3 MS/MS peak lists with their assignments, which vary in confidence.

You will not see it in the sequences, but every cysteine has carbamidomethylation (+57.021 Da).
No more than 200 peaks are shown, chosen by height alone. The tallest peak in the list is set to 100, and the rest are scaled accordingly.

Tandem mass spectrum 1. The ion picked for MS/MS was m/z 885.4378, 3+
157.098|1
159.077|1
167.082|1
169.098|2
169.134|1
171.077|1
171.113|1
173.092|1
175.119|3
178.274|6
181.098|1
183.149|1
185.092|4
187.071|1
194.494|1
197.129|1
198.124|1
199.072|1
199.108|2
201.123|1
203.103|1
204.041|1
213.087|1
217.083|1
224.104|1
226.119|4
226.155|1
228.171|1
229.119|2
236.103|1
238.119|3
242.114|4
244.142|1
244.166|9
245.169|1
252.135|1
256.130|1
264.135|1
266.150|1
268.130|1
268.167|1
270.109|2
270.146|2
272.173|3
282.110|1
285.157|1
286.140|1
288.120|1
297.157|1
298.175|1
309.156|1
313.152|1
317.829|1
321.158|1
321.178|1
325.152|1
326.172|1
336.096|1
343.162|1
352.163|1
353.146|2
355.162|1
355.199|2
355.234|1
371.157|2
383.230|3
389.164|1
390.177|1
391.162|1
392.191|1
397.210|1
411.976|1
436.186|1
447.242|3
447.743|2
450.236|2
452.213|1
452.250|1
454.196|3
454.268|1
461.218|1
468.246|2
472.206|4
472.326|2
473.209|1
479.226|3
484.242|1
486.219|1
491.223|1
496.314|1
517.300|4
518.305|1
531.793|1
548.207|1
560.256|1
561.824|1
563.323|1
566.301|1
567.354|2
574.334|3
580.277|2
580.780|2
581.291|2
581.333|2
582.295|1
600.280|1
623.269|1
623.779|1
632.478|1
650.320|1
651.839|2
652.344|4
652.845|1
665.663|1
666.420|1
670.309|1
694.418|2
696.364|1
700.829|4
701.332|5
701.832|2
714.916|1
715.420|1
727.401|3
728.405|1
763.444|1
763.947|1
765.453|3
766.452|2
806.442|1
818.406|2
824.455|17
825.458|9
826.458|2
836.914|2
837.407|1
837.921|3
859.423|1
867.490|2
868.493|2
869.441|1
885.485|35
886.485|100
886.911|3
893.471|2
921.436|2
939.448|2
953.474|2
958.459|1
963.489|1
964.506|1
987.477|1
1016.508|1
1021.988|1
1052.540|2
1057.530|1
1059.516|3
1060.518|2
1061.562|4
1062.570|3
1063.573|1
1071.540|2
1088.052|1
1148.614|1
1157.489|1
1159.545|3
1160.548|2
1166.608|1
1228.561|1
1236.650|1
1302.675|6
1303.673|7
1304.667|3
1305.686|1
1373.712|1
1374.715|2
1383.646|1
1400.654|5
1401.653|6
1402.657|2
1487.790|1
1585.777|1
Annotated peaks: none
Best match: unassigned

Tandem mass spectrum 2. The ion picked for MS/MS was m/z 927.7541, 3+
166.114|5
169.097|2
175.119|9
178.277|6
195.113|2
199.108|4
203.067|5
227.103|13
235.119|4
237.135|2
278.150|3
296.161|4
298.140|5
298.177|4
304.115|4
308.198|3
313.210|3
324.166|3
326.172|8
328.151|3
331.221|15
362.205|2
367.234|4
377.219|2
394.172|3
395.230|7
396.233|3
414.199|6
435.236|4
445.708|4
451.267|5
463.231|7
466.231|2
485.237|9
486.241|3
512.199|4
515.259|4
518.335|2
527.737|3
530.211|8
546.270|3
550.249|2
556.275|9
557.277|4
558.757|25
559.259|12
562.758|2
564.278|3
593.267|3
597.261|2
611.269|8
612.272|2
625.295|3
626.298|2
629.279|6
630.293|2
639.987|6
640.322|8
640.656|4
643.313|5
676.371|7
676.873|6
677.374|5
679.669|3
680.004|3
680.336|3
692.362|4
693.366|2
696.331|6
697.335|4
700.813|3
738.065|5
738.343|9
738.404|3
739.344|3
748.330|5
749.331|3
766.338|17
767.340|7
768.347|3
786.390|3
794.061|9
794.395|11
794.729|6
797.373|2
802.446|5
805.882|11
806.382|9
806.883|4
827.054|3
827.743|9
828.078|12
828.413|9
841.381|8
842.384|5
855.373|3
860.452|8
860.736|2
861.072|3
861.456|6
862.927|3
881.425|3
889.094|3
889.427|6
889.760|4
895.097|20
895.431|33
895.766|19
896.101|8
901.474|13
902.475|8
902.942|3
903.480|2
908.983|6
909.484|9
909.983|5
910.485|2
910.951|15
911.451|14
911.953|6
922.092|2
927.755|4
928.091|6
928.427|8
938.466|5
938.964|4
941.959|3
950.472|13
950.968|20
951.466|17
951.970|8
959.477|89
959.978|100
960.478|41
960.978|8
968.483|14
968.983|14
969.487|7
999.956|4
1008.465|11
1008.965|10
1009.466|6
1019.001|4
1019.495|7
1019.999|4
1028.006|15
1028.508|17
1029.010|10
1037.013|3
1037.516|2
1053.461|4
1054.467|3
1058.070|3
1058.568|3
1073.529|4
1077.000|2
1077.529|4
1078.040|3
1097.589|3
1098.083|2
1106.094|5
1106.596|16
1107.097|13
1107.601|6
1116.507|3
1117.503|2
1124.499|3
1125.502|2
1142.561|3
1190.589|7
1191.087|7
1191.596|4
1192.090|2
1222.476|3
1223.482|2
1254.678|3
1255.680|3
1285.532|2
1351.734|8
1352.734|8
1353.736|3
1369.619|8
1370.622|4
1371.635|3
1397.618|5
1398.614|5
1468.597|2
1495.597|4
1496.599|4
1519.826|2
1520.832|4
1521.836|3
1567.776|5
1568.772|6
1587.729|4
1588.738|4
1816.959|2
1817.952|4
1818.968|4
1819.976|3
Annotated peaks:
ion	m/z
y17-H3PO4 2+ M+1	959.978
y17-H3PO4 2+	959.477
y17-H3PO4 2+ M+2	960.478
precursor-H3PO4 3+ M+1	895.431
y9 2+	558.757
precursor-H3PO4 3+	895.097
precursor-H3PO4 3+ M+2	895.766
y18-H3PO4 2+ M+1	1028.508
b7	766.338
y2	331.221
y18-H3PO4 2+	1028.006
y16-H3PO4 2+	910.951
y16-H3PO4 2+ M+1	911.451
int. PE	227.103
y9 2+ M+1	559.259
y17 2+	1008.465
y14-H3PO4 2+	805.882
y17 2+ M+1	1008.965
y18-H3PO4 2+ M+2	1029.010
y1	175.119
y14-H3PO4 2+ M+1	806.382
a7	738.343
precursor-H3PO4 3+ M+3	896.101
b5	530.211
b6-H2O	611.269
int. PEV	326.172
precursor 3+ M+2	928.427
y17-H3PO4 2+ M+3	960.978
b7 M+1	767.340
int. PEVH	463.231
y21-H3PO4 2+ M+1	1191.087
y21-H3PO4 2+	1190.589
precursor 3+ M+1	928.091
y16-H3PO4 2+ M+2	911.953
b15-H3PO4 M+1	1568.772
y17 2+ M+2	1009.466
b6	629.279
b15-H3PO4	1567.776
b7-H2O	748.330
y2 2+	166.114
b2	203.067
int. HP	235.119
precursor 3+	927.755
int. TP	199.108
y21-H3PO4 2+ M+2	1191.596
int. PIS	298.177
b3	304.115
y7 2+	445.708
y14-H3PO4 2+ M+2	806.883
y17-NH3 2+	999.956
b10	1073.529
b5-H2O	512.199
y12-H3PO4 2+	700.813
y9	1116.507
y2-H2O	313.210
a7 M+1	739.344
int. TPE	328.151
b7-H2O M+1	749.331
y5 2+	324.166
b7 M+2	768.347
int. PPL	308.198
y10-H3PO4 2+	593.267
y18 2+	1077.000
y5-NH3	630.293
y9-NH3 2+	550.249
y9 M+1	1117.503
int. PPLPI	518.335
int. PP	195.113
b6-H2O M+1	612.272
y21-H3PO4 2+ M+3	1192.090
int. VH	237.135
Best match: SDTPEVHPPLPISQS(ph)PENESNDRR
Confidence: 85%
Also possible: SDTPEVHPPLPIS(ph)QSPENESNDRR (15%)
PTMs: phosphorylation on S15
Formula: C112H178N35O46P
Precursor mass error: +0.1 ppm

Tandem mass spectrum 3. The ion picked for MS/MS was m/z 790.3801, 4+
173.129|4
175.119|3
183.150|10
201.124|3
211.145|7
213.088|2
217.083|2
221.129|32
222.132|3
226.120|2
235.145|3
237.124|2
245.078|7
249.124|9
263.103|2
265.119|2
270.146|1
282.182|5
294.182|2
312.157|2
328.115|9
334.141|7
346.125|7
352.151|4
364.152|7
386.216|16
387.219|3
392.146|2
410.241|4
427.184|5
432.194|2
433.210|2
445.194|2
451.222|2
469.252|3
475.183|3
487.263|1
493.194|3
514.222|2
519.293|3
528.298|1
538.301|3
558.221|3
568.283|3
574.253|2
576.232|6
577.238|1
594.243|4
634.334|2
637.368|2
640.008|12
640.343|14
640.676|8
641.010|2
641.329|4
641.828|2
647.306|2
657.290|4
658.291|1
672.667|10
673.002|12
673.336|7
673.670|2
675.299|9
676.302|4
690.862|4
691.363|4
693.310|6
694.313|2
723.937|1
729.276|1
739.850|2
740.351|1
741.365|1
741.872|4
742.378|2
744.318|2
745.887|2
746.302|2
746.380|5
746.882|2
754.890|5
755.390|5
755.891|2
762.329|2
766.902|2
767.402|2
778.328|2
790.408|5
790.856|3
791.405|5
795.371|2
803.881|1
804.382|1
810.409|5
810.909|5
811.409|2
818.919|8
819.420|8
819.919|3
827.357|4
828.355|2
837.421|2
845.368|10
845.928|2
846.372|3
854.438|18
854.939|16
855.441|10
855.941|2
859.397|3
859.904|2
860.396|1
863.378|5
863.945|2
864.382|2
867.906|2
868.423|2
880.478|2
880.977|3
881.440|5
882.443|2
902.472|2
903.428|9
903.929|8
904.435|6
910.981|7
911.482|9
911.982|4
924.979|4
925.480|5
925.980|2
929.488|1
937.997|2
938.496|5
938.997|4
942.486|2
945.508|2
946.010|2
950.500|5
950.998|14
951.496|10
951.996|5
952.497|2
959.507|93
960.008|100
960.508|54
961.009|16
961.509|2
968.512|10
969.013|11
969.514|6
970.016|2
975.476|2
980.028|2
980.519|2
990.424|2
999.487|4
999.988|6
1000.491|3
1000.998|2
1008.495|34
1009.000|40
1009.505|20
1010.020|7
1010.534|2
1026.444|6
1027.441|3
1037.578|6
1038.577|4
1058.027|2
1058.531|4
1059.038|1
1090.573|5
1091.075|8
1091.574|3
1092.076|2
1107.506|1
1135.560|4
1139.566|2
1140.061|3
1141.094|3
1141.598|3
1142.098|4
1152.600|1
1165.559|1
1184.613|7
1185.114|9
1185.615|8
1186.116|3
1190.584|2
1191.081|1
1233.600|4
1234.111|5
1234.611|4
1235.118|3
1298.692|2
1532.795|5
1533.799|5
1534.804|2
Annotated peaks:
ion	m/z
y16-H3PO4 2+ M+1	960.008
y16-H3PO4 2+	959.507
y16-H3PO4 2+ M+2	960.508
y16 2+ M+1	1009.000
y16 2+	1008.495
a2	221.129
y16 2+ M+2	1009.505
y14-H3PO4 2+	854.438
y16-H3PO4 2+ M+3	961.009
y14-H3PO4 2+ M+1	854.939
y3	386.216
y16 3+ M+1	673.002
int. PL-CO	183.150
y14-H3PO4 2+ M+2	855.441
y16 3+	672.667
y20-H3PO4 2+ M+1	1185.114
b6-H2O	675.299
y14 2+	903.428
b2	249.124
y15-H3PO4 2+ M+1	911.482
int. DET-H2O	328.115
y13-H3PO4 2+	818.919
y14 2+ M+1	903.929
y20-H3PO4 2+ M+2	1185.615
y18-H3PO4 2+ M+1	1091.075
y13-H3PO4 2+ M+1	819.420
int. STY-H2O	334.141
y20-H3PO4 2+	1184.613
int. PL	211.145
y15-H3PO4 2+	910.981
int. DE	245.078
y16 2+ M+3	1010.020
y16 3+ M+2	673.336
b3	364.152
int. DET	346.125
b9-H2O	1026.444
y8-H3PO4	1037.578
y14 2+ M+2	904.435
y16-H2O 2+ M+1	999.988
b5-H2O	576.232
b6	693.310
y12-H3PO4 2+	754.890
y18-H3PO4 2+	1090.573
b8-H2O	863.378
y20 2+ M+1	1234.111
int. PLA	282.182
y12-H3PO4 2+ M+1	755.390
int. STY	352.151
y15-H3PO4 2+ M+2	911.982
y19-H3PO4 2+ M+2	1142.098
y16-H2O 2+	999.487
int. TV-CO	173.129
y11-H3PO4 2+	690.862
y10-H3PO4 2+	641.329
y8-H3PO4 M+1	1038.577
int. PLAQ	410.241
y20 2+	1233.600
y11-H3PO4 2+ M+1	691.363
b5	594.243
y20 2+ M+2	1234.611
y8	1135.560
y17 2+ M+1	1058.531
b6-H2O M+1	676.302
a2 M+1	222.132
y13-H3PO4 2+ M+2	819.919
y16-H2O 2+ M+2	1000.491
y1	175.119
y19-H3PO4 2+	1141.094
b4	493.194
b9-H2O M+1	1027.441
y19-H3PO4 2+ M+1	1141.598
y8-H3PO4 2+	519.293
y8 2+	568.283
y18 2+ M+1	1140.061
y18-H3PO4 2+ M+2	1091.574
int. TV	201.124
y20-H3PO4 2+ M+3	1186.116
b4-H2O	475.183
y20 2+ M+3	1235.118
y3 M+1	387.219
int. PLAQQ	538.301
y4-H3PO4	469.252
y13-NH3 2+	859.397
y11 2+	739.850
y13 2+	867.906
b7-H2O	762.329
int. DE-CO	217.083
int. FDE	392.146
y12-NH3 2+	795.371
y18 2+	1139.566
y17 2+	1058.027
b6 M+1	694.313
int. TY	265.119
y10-H3PO4 2+ M+1	641.828
int. TY-CO	237.124
y14-H3PO4 2+ M+3	855.941
y12-H3PO4 2+ M+2	755.891
int. VSTY	451.222
int. PLAQQV	637.368
y16-H2O 2+ M+3	1000.998
y13 2+ M+1	868.423
int. FD	263.103
b8-H2O M+1	864.382
int. DETV	445.194
y16 3+ M+3	673.670
y18-H3PO4 2+ M+3	1092.076
y13-NH3 2+ M+1	859.904
y12 2+	803.881
y17 2+ M+2	1059.038
y13-NH3 2+ M+2	860.396
y11 2+ M+1	740.351
y12 2+ M+1	804.382
y9-H3PO4	1152.600
b5-H2O M+1	577.238
Best match: TFDETVSTYVPLAQQVEDFHKRT(ph)PNR
Confidence: 99%
PTMs: phosphorylation on T23
Formula: C136H209N38O47P
Precursor mass error: +1.4 ppm

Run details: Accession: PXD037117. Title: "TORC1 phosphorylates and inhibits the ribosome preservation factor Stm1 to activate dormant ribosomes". The study covers Saccharomyces cerevisiae and Homo sapiens. Conditions of this sample: extract: phosphopeptides (Fe(III)-IMAC enrichment). The experiment used Orbitrap Fusion Lumos as its mass spectrometer.